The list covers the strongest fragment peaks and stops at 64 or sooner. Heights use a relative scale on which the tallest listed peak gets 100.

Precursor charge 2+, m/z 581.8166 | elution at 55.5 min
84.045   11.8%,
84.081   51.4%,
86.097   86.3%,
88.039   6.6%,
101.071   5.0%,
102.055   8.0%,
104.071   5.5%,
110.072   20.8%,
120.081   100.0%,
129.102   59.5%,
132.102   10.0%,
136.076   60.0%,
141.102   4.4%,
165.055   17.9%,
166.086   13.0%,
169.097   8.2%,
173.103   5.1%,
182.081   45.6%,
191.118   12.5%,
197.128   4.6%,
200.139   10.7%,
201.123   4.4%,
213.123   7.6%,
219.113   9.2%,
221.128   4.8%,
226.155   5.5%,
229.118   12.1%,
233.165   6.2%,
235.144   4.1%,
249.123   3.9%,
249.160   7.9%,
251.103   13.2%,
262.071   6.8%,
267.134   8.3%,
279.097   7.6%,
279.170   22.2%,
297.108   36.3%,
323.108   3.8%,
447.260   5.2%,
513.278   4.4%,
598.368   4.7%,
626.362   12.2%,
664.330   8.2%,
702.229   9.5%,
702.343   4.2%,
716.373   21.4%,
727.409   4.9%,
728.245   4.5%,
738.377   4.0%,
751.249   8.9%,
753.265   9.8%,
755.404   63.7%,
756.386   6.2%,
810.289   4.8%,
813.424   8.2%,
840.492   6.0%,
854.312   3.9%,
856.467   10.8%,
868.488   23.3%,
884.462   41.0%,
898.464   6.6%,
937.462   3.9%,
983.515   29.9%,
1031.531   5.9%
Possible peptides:
1) YVRPAEPAFL (strong)
Modifications: none; Monoisotopic mass: 1161.6182 Da; Intensity explained: 38%; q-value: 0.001; Protein match: Uncharacterized protein KIAA1143 (KIAA1143, Q96AT1); Protein's organism: Homo sapiens
Identified fragments: y1 (132.102) | y2 (279.170) | y4 (447.260) | b6 (716.373) | b7 (813.424) | b8 (884.462) | b9 (1031.531) | a2 (235.144) | a8 (856.467) | immonium E-H2O (84.045) | immonium L/I (86.097) | immonium E (102.055) | immonium F (120.081) | immonium Y (136.076)
Another precursor seems to contribute: NIREIEIDY (2+, m/z 582.80): y1 (182.081) | y2 (297.108) | b4 (513.278) | b5 (626.362) | b6 (755.404) | b7 (868.488) | y7 (937.462) | b8 (983.515)

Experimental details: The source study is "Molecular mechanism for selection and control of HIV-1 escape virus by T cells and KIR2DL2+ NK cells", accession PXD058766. Species in the dataset: Homo sapiens and Human immunodeficiency virus 1. Conditions of this sample: strain: CD4.221-C*12:02; material: B lymphoblastoid cells; treatment: HIV-1 NL4-3 PolV472A infection; genotype: virus Pol V472A mutant; time: 3 days post infection; extract: HLA class I peptides (W6/32 immunoprecipitation); fraction: even fraction pool. The peptides were analyzed without enzymatic digestion. Mass spectrometer used: Q Exactive HF.